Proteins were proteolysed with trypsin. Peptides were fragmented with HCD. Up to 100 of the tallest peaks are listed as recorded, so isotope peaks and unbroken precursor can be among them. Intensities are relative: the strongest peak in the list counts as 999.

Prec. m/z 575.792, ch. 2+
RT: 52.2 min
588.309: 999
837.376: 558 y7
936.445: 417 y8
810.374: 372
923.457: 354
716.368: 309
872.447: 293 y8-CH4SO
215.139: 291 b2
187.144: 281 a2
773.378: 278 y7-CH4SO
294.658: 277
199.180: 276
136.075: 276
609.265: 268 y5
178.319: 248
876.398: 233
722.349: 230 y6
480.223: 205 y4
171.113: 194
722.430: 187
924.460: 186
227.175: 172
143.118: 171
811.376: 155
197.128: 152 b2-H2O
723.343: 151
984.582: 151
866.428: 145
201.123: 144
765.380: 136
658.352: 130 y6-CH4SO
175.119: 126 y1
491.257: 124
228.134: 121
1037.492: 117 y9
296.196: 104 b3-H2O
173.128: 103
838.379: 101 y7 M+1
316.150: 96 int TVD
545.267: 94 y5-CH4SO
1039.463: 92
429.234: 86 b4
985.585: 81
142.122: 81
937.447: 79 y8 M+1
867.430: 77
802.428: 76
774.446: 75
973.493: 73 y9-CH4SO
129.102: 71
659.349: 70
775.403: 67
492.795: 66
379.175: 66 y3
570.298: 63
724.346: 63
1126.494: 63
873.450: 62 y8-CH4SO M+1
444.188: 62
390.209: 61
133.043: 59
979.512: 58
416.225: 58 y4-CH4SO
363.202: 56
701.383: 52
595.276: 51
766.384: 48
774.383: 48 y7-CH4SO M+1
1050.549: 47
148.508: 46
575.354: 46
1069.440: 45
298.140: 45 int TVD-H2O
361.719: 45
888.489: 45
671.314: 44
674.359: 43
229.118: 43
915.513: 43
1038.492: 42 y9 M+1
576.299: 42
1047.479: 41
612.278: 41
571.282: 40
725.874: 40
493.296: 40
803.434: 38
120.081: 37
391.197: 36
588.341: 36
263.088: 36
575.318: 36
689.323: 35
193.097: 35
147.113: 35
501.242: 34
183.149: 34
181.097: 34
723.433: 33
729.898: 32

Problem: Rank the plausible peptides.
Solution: LTVDLETGM[+15.9949]R (confidence 0.99)
Probably co-isolated: GGLYGGPSYC[+57.0215]GAPTSQR, charge 3, m/z 576.60; its peaks: b3 228.13, y3 390.21, b4 391.20, y4 491.26, y5 588.31, y6 659.35, b8 689.32, y7 716.37, y8 876.40, y9 1039.46, b11 1069.44, y10 1126.49